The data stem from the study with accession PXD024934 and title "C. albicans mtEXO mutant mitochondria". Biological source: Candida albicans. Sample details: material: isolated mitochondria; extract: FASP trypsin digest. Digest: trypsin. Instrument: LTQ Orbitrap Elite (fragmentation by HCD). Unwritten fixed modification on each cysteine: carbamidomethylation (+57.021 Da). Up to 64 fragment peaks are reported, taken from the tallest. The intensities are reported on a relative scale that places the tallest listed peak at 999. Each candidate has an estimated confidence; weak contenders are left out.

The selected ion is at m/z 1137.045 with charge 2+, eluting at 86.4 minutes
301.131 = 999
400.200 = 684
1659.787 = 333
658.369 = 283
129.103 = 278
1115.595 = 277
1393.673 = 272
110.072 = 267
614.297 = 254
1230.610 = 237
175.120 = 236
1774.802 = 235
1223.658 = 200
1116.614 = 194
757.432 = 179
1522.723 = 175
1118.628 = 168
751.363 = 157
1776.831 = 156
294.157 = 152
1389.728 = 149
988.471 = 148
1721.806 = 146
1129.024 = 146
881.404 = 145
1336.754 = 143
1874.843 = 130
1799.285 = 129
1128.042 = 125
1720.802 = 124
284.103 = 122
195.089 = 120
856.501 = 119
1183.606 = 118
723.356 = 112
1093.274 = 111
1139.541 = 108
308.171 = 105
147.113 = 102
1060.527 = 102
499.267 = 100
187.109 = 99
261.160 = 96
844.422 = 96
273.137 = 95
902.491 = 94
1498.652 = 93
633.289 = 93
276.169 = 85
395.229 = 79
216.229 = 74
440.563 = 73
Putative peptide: YHVVDHEYDCVVVGAGGAGLR, 0.99
Formula: C99H149N29O31S | Calculated mass: 2272.0695 Da | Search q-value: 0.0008 | From protein: Succinate dehydrogenase [ubiquinone] flavoprotein subunit, mitochondrial (SDH12, Q5A1E8) | Species: Candida albicans | Observed mass: 2272.075 Da | Residues whose order the peaks leave open: Y1-H2, C10-V11, G14-L20
Identified fragments:
- b2, 301.13
- b3, 400.20
- y16, 1659.79
- y8, 658.37
- y12, 1115.60
- y14, 1393.67
- imm(H), 110.07
- b5, 614.30
- y13, 1230.61
- y1, 175.12
- y17, 1774.80
- y9, 757.43
- y15, 1522.72
- b6, 751.36
- parent-H2O²⁺, 1128.04
- y10, 856.50
- a6, 723.36
- b4, 499.27
- a2, 273.14
- b12-H2O, 1498.65